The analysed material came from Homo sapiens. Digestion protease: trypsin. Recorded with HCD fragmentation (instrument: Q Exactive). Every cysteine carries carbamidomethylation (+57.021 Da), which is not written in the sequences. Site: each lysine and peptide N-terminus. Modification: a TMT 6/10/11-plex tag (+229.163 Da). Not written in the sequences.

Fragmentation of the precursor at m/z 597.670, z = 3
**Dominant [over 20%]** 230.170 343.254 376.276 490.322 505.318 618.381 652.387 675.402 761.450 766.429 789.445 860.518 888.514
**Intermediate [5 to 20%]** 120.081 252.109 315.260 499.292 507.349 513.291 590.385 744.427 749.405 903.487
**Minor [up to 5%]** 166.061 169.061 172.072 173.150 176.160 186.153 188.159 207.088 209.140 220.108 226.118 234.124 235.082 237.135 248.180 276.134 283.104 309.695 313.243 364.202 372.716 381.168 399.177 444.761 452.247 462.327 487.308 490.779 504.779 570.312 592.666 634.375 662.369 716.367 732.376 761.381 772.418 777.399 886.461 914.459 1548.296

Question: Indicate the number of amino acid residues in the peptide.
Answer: The peptide has 11 residues.

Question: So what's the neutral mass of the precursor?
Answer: 1789.988 Da [(m/z − 1.00728) × 3].

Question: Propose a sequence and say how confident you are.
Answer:
* IFQGNVHNFEK 0.99

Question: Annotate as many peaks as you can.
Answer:
- 120.08: F immonium
- 172.07: internal GN
- 209.14: internal VH-CO
- 230.17: cleaved tag
- 237.14: internal VH
- 252.11: internal HN
- 276.13: internal FQ
- 315.26: a1
- 343.25: b1
- 376.28: y1
- 399.18: internal HNF
- 452.25: y5 2+
- 462.33: a2
- 487.31: y2-H2O
- 490.32: b2
- 504.78: b7-NH3 2+
- 505.32: y2
- 513.29: b7 2+
- 570.31: b8 2+
- 590.39: a3
- 618.38: b3
- 634.38: y3-H2O
- 652.39: y3
- 675.40: b4
- 716.37: y10-NH3 2+
- 749.41: y4-NH3
- 761.45: a5
- 766.43: y4
- 772.42: b5-NH3
- 789.45: b5
- 860.52: a6
- 886.46: y5-NH3
- 888.51: b6
- 903.49: y5

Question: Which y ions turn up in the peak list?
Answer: y1, y2, y3, y4 and y5.

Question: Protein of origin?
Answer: U5 small nuclear ribonucleoprotein 40 kDa protein (SNRNP40, Q96DI7), residues 276 to 286.

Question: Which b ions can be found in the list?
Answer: b1, b2, b3, b4, b5, b6, b7 and b8.